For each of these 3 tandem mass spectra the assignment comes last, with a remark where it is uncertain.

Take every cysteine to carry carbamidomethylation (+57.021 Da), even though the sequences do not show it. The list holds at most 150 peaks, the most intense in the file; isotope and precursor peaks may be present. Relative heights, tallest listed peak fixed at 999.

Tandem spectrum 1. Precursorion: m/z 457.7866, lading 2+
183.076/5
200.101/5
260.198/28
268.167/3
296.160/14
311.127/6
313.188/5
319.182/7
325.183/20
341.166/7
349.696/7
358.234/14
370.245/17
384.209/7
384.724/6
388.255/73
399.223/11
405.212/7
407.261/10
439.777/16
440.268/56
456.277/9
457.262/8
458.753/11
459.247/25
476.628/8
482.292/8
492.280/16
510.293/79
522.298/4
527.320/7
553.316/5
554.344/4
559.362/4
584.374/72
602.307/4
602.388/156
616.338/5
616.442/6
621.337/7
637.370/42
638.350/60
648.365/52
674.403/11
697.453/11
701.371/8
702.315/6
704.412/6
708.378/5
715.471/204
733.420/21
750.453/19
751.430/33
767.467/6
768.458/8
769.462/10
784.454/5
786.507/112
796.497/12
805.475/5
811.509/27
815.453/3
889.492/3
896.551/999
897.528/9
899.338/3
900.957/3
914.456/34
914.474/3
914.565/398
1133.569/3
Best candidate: QALK(+86.04)QIK
Confidence: 0.90
Identified fragments: 914.57 prec, 715.47 y5, 602.39 y4, 786.51 y6, 510.29 b4-NH3, 388.26 y3, 584.37 y4-H2O, 638.35 b5-NH3, 637.37 b5-H2O, 751.43 b6-NH3, 260.20 y2, 750.45 b6-H2O, 370.25 y3-H2O, 296.16 b3-NH3, 358.23 y5 2+, 768.46 b6, 527.32 b4, 313.19 b3, 200.10 b2, 183.08 b2-NH3

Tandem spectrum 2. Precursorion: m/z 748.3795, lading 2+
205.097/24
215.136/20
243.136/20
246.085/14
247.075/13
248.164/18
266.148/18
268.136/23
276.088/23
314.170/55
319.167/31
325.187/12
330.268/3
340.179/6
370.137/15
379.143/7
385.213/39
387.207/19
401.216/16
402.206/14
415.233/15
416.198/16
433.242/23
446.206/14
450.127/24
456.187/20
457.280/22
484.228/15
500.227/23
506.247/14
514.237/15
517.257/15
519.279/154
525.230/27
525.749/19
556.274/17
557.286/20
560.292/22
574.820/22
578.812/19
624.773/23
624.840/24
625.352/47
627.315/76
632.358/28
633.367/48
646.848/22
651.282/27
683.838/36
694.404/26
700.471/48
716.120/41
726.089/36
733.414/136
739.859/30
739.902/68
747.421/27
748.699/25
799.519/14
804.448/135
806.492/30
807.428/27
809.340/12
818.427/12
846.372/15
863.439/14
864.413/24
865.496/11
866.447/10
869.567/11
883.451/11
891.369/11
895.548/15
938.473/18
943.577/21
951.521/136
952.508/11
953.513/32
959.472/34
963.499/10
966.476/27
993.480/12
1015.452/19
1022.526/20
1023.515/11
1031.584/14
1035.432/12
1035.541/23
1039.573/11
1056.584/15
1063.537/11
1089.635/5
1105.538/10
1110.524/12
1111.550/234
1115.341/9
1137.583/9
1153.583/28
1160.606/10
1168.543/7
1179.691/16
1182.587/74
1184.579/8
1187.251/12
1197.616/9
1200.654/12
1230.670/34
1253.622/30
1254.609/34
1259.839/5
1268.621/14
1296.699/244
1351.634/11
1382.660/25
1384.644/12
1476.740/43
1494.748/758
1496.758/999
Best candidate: IEAACFATIK(+72.02)DGK
Confidence: 0.80
Other candidates: IEAACFATIKDGK(+72.02), probability 0.05
Identified fragments under the best match: 1111.55 y9, 519.28 y4, 733.41 y6, 951.52 y8, 804.45 y7, 627.32 y11 2+, 1182.59 y10, 314.17 b3, 385.21 b4, 959.47 b9-H2O, 319.17 y3, 1253.62 y11, 739.86 prec-NH3 2+, 632.36 y5, 1382.66 y12, 243.14 b2, 215.14 a2, 556.27 y9 2+, 846.37 b8-H2O, 379.14 internal ACF

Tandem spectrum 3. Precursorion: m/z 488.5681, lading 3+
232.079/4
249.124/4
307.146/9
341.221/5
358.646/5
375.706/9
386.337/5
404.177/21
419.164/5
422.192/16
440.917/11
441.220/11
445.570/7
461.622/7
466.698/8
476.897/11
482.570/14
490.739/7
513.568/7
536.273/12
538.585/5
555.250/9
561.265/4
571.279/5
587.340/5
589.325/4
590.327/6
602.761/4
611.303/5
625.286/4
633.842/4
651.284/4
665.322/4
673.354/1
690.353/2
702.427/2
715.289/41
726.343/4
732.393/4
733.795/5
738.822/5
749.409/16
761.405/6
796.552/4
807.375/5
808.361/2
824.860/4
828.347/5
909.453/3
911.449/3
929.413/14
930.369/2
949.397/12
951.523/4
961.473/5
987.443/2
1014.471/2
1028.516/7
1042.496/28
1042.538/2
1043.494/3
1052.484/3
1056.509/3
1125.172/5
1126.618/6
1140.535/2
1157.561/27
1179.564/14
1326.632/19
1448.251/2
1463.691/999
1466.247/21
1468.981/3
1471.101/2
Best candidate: HFHIK(+86.04)CFTCK
Confidence: 0.90
Identified fragments: 1463.69 prec, 715.29 y5, 1042.50 y7, 1157.56 b8, 1326.63 y9, 749.41 b5, 422.19 b3, 482.57 prec-H2O 3+, 929.41 y6, 1179.56 y8, 307.15 y2, 1028.52 a7, 1043.49 y7 13C, 1056.51 b7, 1140.54 b8-NH3

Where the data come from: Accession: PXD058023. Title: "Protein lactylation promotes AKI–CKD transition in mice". The origin of the sample is Mus musculus. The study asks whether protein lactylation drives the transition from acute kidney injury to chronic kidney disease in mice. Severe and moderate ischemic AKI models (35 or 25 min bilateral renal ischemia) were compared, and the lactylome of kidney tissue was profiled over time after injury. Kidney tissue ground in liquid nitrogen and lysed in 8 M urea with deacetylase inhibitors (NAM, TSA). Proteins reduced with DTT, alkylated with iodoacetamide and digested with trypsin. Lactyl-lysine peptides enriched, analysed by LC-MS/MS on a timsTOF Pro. Proteolysis: trypsin. Data were collected on timsTOF Pro. Fragment m/z values are singly charged equivalents where a charge could be assigned, and as recorded otherwise.